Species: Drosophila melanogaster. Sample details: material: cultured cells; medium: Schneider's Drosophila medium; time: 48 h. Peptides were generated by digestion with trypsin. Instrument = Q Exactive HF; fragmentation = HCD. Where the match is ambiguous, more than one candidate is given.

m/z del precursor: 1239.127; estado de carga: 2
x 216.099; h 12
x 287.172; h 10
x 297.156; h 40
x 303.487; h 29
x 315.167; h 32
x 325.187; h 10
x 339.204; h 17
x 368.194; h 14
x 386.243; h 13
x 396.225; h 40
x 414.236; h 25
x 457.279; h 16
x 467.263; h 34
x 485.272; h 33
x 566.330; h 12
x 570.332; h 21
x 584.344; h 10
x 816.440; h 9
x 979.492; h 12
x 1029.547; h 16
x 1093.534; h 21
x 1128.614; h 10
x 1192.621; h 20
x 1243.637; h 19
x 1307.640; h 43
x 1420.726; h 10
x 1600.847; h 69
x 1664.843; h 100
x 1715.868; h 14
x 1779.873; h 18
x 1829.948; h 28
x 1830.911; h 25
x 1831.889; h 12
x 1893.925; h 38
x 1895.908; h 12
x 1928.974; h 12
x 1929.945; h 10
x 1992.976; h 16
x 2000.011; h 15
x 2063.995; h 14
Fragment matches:
570.332,y(4)
816.440,y(6)
979.492,y(7)
1093.534,y(8)
1192.621,y(9)
1307.640,y(10)
1420.726,y(11)
1664.843,y(13)
1779.873,y(14)
1893.925,y(15)
1992.976,y(16)
2063.995,y(17)
216.099,b(3)
315.167,b(4)
414.236,b(5)
485.272,b(6)
584.344,b(7)
1029.547,y(8)-CH4SO
1128.614,y(9)-CH4SO
1243.637,y(10)-CH4SO
1600.847,y(13)-CH4SO
1715.868,y(14)-CH4SO
1928.974,y(16)-CH4SO
2000.011,y(17)-CH4SO
297.156,b(4)-H2O
396.225,b(5)-H2O
467.263,b(6)-H2O
566.330,b(7)-H2O
287.172,a(4)
386.243,a(5)
457.279,a(6)
Peptide candidates:
1. GASVVAVNDPFIDVNYM[Oxidation]VYLFK (0.99)
Modifications: oxidation on M17 | Molecular formula: C116H173N25O33S | Bond coverage: 14 of 21 | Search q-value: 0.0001 | Source protein: Glyceraldehyde-3-phosphate dehydrogenase 1 (Gapdh1, P07486) | Protein positions: 24-45 | Observed mass: 2476.239 Da | Order not fixed by the main ion series: G1-S3, P10-F11, M17-V18, Y19-K22